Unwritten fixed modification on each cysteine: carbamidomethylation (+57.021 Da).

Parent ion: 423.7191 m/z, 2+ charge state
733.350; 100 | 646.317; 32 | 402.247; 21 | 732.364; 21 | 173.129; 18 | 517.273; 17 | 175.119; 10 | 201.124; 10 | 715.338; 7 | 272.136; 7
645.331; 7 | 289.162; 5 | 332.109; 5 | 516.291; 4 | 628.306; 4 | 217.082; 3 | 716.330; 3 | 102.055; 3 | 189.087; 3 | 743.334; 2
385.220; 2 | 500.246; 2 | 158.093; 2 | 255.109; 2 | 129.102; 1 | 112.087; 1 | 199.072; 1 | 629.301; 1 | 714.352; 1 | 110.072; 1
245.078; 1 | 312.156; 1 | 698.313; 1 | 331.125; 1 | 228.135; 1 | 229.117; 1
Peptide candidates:
- ISEN[Deamidated]LNR	99%
Chemical formula: C34H59N11O14
Error: -0.8 ppm
Backbone bonds with an ion: 6 of 6
Source protein: Merozoite surface protein MSA180 (PF3D7_1014100, Q8IJQ4)
Annotation: 102.06 [imm E] | 112.09 [imm R-NH3] | 158.09 [y1-NH3] | 173.13 [a2] | 175.12 [y1] | 189.09 [SE-CO internal] | 199.07 [SE-H2O internal] | 201.12 [b2] | 217.08 [SE internal] | 228.14 [LN internal] | 229.12 [N[Deamidated]L internal] | 245.08 [EN[Deamidated] internal] | 272.14 [y2-NH3] | 289.16 [y2] | 312.16 [b3-H2O] | 332.11 [SEN[Deamidated] internal] | 385.22 [y3-NH3] | 402.25 [y3] | 500.25 [y4-NH3] | 517.27 [y4] | 628.31 [y5-H2O] | 646.32 [y5] | 715.34 [y6-H2O] | 733.35 [y6]

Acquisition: The sample was sourced from Plasmodium falciparum 3D7. Schizont lysates were immunoprecipitated with anti-HA magnetic beads, separated by SDS-PAGE, and Coomassie bands were excised and digested in-gel with trypsin. Nano-LC on a C18 EasySpray column, DDA on an Orbitrap Fusion Lumos. Conditions of this sample: material: schizonts (in human erythrocytes); extract: anti-HA immunoprecipitate, SDS-PAGE gel band; fraction: gel band I. The protease used was trypsin. Instrument = Orbitrap Fusion Lumos; fragmentation = HCD.